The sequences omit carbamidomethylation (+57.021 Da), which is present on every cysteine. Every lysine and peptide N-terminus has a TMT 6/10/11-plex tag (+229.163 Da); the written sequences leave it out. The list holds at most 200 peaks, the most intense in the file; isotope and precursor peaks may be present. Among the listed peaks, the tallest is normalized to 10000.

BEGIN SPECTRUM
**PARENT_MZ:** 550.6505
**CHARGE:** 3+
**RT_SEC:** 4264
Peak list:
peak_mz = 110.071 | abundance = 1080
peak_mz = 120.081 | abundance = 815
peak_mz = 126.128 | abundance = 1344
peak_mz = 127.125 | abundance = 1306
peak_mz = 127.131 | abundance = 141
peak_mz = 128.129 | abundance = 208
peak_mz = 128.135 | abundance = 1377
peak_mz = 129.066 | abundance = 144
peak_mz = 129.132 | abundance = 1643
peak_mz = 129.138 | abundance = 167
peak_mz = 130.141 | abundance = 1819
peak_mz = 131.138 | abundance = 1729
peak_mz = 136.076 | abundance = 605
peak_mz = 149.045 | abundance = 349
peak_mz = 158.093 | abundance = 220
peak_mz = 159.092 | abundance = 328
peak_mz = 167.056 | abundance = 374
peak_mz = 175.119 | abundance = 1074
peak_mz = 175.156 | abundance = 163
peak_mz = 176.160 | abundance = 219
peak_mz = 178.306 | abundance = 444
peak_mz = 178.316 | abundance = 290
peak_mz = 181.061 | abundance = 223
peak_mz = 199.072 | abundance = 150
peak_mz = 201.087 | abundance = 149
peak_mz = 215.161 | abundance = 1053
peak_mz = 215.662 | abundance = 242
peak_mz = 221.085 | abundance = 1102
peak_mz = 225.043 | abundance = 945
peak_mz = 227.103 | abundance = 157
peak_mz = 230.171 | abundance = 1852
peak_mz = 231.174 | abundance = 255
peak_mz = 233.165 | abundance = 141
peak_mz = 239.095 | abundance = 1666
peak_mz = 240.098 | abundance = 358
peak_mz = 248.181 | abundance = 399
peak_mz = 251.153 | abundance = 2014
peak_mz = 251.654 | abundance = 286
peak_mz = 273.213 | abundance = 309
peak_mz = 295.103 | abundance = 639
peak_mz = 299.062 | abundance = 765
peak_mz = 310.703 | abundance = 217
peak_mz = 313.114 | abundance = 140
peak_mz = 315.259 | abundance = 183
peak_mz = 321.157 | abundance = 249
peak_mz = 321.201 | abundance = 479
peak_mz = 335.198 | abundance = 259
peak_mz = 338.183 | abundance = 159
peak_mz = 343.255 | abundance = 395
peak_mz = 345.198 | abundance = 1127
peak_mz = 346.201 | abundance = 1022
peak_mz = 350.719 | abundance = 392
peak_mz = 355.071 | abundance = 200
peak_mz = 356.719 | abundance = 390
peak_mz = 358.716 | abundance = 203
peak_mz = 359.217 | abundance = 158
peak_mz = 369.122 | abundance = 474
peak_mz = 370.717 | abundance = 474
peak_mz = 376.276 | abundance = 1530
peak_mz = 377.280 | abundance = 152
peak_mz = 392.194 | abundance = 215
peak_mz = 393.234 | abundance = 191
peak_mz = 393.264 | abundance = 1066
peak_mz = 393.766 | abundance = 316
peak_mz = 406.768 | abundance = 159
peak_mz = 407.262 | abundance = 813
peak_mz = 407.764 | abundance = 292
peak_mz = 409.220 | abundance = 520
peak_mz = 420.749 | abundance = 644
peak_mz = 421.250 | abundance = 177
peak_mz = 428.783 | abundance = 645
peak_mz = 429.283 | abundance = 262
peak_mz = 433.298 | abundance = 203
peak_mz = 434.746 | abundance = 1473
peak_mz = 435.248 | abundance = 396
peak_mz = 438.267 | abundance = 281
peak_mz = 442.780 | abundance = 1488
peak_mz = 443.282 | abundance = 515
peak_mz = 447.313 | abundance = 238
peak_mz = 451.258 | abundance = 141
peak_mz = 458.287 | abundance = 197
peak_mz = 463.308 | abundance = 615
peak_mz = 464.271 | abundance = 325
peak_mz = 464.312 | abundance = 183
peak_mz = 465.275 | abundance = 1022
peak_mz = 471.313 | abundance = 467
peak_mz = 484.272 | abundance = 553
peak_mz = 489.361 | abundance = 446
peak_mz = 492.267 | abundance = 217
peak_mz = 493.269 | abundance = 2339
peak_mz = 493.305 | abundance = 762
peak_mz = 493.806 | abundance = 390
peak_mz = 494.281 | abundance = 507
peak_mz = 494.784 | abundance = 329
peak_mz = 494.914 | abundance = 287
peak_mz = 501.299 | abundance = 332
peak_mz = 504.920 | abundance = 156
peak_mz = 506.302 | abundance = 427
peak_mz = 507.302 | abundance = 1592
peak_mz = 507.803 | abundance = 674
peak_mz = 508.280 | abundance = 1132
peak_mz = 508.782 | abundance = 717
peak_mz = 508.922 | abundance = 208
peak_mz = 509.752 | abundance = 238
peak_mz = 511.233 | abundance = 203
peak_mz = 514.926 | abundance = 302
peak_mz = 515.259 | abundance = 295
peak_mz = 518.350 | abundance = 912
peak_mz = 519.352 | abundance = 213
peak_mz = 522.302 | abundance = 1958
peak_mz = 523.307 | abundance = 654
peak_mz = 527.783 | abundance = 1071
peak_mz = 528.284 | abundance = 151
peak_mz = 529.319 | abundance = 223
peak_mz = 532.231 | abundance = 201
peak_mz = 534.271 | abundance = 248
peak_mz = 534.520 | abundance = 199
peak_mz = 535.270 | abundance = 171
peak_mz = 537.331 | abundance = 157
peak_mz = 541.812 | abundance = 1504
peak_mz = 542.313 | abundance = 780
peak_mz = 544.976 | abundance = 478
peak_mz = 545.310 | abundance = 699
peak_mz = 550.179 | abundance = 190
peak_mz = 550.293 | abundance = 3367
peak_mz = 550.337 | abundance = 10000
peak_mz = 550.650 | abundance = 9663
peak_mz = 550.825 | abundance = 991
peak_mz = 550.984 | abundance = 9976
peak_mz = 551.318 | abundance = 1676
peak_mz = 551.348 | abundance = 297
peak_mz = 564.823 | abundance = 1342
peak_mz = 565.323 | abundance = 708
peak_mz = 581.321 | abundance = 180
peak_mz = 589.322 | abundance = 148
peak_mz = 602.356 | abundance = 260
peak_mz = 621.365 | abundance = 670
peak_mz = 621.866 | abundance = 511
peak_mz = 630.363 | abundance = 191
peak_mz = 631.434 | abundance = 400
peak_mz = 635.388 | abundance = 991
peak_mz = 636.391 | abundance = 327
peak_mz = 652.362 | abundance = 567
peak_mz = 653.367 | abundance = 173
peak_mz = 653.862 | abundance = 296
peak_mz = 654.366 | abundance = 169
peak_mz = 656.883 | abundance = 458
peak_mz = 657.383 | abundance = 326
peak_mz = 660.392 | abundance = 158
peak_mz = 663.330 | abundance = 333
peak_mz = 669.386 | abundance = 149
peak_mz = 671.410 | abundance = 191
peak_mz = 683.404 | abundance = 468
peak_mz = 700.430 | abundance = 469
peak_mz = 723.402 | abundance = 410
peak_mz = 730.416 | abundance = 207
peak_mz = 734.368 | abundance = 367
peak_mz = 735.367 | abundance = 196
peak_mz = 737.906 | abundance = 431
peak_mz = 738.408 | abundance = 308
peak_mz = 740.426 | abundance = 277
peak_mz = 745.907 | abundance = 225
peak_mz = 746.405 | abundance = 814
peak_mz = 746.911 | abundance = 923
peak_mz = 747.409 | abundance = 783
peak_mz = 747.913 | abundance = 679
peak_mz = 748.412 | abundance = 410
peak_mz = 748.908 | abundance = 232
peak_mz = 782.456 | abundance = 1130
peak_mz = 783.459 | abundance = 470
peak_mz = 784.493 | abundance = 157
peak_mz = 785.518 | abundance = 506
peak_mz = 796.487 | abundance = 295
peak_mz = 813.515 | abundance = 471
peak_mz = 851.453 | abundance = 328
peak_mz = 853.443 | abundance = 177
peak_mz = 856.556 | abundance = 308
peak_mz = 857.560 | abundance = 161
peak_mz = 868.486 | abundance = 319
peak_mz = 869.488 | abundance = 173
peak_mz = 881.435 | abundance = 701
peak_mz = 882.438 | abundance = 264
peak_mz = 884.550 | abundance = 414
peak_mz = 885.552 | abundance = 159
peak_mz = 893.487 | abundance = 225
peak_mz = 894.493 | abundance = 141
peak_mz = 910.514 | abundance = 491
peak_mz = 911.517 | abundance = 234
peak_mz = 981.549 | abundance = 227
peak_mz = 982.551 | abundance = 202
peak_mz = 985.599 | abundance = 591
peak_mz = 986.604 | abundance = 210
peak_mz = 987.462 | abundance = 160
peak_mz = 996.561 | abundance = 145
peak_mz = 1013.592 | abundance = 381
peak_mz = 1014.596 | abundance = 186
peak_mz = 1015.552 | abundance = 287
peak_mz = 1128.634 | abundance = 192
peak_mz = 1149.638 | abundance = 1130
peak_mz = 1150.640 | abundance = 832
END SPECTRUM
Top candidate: RDPAAQFIIAYR - confident, 98%
Chemical formula: C73[13C]4H121N20[15N]O19
Neutral mass: 1648.930 Da
Residues whose order the peaks leave open: R1-D2, P3-A4
Ions assigned: 175.119 y1; 338.183 y2; 409.220 y3; 522.302 y4; 635.388 y5; 782.456 y6; 910.514 y7; 981.549 y8; 1149.638 y10; 501.299 b2; 251.153 b2(2+); 669.386 b4; 335.198 b4(2+); 740.426 b5; 370.717 b5(2+); 868.486 b6; 434.746 b6(2+); 1015.552 b7; 508.280 b7(2+); 1128.634 b8; 564.823 b8(2+); 621.365 b9(2+); 656.883 b10(2+); 158.093 y1-NH3; 321.157 y2-NH3; 392.194 y3-NH3; 893.487 y7-NH3; 484.272 b2-NH3; 581.321 b3-NH3; 652.362 b4-NH3; 723.402 b5-NH3; 851.453 b6-NH3; 544.976 precursor-NH3(3+); 550.650 precursor(3+); 515.259 PAAQF internal; 120.081 Imm-F; 136.076 Imm-Y; 230.171 tag ion; 126.128 reporter; 127.125 reporter; 127.131 reporter; 128.129 reporter; 128.135 reporter; 129.132 reporter; 129.138 reporter; 130.141 reporter; 131.138 reporter; 231.174 tag ion isotope; 251.654 b2(2+) isotope; 435.248 b6(2+) isotope; 508.782 b7(2+) isotope; 523.307 y4 isotope; 545.310 precursor-NH3(3+) isotope; 550.984 precursor(3+) isotope; 551.318 precursor(3+) 2nd isotope; 565.323 b8(2+) isotope; 621.866 b9(2+) isotope; 636.391 y5 isotope; 653.367 b4-NH3 isotope; 657.383 b10(2+) isotope; 783.459 y6 isotope; 869.488 b6 isotope; 894.493 y7-NH3 isotope; 911.517 y7 isotope; 982.551 y8 isotope; 1150.640 y10 isotope

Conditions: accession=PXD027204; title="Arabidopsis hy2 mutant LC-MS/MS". Source species: Arabidopsis thaliana. The enzyme used for digestion was trypsin. The fragmentation method was HCD, and the measurements were made on Orbitrap Fusion Lumos.